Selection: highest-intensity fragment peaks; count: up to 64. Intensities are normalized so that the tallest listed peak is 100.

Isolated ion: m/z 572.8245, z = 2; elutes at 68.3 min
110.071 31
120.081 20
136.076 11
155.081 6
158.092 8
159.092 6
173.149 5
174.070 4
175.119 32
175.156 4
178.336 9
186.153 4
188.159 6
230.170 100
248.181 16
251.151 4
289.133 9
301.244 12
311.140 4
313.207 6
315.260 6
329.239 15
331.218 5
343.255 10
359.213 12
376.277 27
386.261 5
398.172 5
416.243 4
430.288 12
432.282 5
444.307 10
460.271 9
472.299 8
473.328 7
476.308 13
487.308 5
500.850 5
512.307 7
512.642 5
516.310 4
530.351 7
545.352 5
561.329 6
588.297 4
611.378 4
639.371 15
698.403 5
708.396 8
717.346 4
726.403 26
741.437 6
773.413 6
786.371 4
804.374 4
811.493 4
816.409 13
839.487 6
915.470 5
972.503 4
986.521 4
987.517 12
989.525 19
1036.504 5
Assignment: (tmt)-VFYSLMR
Estimated confidence: 99%
Other contenders: none in contention
Formula: C51[13C]4H86N11[15N]O12S; Mass error: +2.7 ppm; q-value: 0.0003; Residues whose order the peaks leave open: none
Peak identities: 230.17 = cleaved tag; 175.12 = y1; 726.40 = b4; 120.08 = immonium F; 639.37 = b3; 329.24 = b1; 476.31 = b2; 816.41 = y6; 301.24 = a1; 136.08 = immonium Y; 289.13 = y2-NH3; 158.09 = y1-NH3; 708.40 = b4-H2O; 839.49 = b5; 398.17 = int. FYS; 811.49 = a5; 611.38 = a3

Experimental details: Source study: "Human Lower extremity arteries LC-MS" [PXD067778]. The sample was taken from Homo sapiens. Recorded for this sample: material: lower extremity artery. Digestion of the proteins employed trypsin. Instrument: TripleTOF 5600 (fragmentation by HCD).